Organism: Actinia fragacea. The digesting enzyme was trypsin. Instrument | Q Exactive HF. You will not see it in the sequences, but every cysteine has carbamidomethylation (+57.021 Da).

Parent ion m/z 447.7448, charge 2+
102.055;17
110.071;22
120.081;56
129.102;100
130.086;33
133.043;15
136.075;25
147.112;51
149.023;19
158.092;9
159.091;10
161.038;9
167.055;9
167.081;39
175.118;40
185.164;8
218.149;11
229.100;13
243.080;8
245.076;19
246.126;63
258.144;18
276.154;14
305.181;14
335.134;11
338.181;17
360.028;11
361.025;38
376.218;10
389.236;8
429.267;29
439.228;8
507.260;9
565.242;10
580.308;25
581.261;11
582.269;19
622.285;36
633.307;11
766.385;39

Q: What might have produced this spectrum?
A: KWGYNVK
Posterior probability: 95%

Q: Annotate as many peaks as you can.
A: 129.102 is y1-H2O, 130.086 is y1-NH3, 136.075 is imm(Y), 147.112 is y1, 159.091 is imm(W), 335.134 is internal-GYN, 439.228 is parent-NH3 2+, 580.308 is y5, 766.385 is y6

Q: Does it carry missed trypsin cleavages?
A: 1 (after K1).

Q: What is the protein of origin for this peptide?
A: Ornithine aminotransferase (LOC116303457, A0A6P8IRH7, Actinia tenebrosa), residues 148 to 154.